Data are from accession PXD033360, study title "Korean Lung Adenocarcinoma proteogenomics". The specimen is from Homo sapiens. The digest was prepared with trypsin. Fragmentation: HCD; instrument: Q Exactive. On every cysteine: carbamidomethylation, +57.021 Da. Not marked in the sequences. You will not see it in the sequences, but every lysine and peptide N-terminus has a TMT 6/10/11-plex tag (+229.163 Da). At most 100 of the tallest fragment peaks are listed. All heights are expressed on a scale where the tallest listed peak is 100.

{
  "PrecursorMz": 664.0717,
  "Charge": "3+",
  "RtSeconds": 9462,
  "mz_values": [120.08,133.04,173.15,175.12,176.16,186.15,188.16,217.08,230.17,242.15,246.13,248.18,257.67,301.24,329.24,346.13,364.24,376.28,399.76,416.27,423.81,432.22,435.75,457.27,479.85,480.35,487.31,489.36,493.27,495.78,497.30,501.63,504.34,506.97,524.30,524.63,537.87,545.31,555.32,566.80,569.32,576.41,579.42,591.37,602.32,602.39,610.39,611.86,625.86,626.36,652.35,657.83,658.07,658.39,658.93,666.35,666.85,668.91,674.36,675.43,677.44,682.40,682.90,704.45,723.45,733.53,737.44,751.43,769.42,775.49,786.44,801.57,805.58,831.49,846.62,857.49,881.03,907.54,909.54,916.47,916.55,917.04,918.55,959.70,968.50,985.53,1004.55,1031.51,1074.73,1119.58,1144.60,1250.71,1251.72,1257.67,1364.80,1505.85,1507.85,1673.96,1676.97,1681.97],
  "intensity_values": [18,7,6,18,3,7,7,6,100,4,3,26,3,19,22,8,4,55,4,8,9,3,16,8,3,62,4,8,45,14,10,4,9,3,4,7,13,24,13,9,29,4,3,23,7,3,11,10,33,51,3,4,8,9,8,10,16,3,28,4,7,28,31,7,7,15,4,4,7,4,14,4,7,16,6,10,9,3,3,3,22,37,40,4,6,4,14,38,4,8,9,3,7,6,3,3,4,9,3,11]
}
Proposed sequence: VSEEIEDIIKK
Confidence: 99%
Also possible: n/a
Explained intensity: 38%
Species: Homo sapiens
Matched peaks:
- whole tag, 230.17
- a(1), 301.24
- b(1), 329.24
- SEE internal, 346.13
- y(1), 376.28
- b(2), 416.27
- y(3)++, 423.81
- y(4)++, 480.35
- y(5)++, 537.87
- b(3), 545.31
- y(6)++, 602.39
- precursor-H2O+++, 658.07
- precursor-NH3+++, 658.39
- y(7)++, 658.93
- b(4), 674.36
- y(8)++, 723.45
- y(2), 733.53
- b(5)-H2O, 769.42
- y(10)++, 831.49
- y(3), 846.62
- y(4), 959.70
- b(7), 1031.51
- y(5), 1074.73
- b(8), 1144.60
- b(9), 1257.67
Likely co-fragmented peptide: RQLQDDFAQLLQER (3+), giving y(1) 175.12, y(3) 432.22, y(6) 786.44, y(7) 857.49, y(8) 1004.55, y(9) 1119.58